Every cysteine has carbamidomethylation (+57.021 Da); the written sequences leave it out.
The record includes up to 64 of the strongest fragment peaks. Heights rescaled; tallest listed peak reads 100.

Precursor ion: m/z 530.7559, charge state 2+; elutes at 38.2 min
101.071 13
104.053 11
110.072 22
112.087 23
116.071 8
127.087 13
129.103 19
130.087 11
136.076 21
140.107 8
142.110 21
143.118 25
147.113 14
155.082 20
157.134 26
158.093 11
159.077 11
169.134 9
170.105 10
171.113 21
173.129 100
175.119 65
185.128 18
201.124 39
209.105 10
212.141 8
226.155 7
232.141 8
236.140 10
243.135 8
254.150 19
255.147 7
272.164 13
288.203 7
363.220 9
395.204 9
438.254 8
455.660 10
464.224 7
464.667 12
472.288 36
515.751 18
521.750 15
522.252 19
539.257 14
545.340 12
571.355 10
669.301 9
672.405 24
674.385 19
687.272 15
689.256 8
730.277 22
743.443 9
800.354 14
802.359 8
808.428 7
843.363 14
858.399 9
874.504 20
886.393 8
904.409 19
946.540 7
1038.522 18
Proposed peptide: SLIGEGSYGR with a sodium ion in place of a proton (+21.982 Da) (unlocalised) - 0.90
Neutral mass: 1059.497 Da
Peaks accounted for: 112.09 = immonium R-NH3; 136.08 = immonium Y; 158.09 = y1-NH3; 173.13 = a2; 175.12 = y1; 201.12 = b2; 232.14 = y2; 395.20 = y3; 464.22 = y4-H2O; 521.75 = prec-H2O 2+; 522.25 = b5; 539.26 = y5; 730.28 = y7-NH3; 843.36 = y8-NH3; 858.40 = a9; 886.39 = b9

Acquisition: Derived from Arabidopsis thaliana. Sample conditions: material: immunoprecipitated protein; extract: immunoprecipitation, tryptic digest. Enzymatic digestion was performed using trypsin. How were the spectra acquired? On Q Exactive HF, using HCD.